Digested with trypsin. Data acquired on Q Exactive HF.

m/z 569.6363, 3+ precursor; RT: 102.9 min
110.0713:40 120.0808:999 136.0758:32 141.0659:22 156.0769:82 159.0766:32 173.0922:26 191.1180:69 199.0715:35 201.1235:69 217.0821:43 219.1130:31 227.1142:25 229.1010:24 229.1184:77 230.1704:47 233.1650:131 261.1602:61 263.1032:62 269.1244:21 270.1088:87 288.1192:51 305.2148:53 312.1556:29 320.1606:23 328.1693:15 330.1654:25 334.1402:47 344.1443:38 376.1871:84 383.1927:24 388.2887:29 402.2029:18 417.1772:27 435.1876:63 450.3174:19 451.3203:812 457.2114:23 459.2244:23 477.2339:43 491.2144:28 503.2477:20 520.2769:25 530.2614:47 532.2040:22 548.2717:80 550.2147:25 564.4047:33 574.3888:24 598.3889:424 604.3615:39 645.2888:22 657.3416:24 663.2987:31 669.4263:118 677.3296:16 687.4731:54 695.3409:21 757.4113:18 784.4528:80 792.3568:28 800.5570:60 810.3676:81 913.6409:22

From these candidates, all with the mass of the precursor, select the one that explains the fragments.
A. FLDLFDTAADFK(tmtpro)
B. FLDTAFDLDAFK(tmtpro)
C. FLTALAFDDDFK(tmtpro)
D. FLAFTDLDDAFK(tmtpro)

Pick B, FLDTAFDLDAFK(tmtpro). Matched b and y ions by option: 5 for A, 10 for B, 3 for C and 6 for D.

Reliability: confident, 99%
Peak annotations: 120.0808 imm F, 173.0922 TA internal, 191.1180 AF-CO internal, 199.0715 DT-H2O internal, 201.1235 LD-CO internal, 217.0821 DT internal, 219.1130 AF internal, 229.1184 LD internal, 233.1650 a2, 261.1602 b2, 263.1032 FD internal, 270.1088 DTA-H2O internal, 288.1192 DTA internal, 305.2148 intact tag, 312.1556 LDT-H2O internal, 320.1606 TAF internal, 330.1654 LDT internal, 334.1402 AFD internal, 344.1443 DLD internal, 376.1871 b3, 435.1876 DTAF internal, 451.3203 y1, 459.2244 b4-H2O, 477.2339 b4, 491.2144 FDLD internal, 520.2769 a5, 530.2614 b5-H2O, 548.2717 b5, 598.3889 y2, 669.4263 y3, 677.3296 b6-H2O, 695.3409 b6, 784.4528 y4, 792.3568 b7-H2O, 810.3676 b7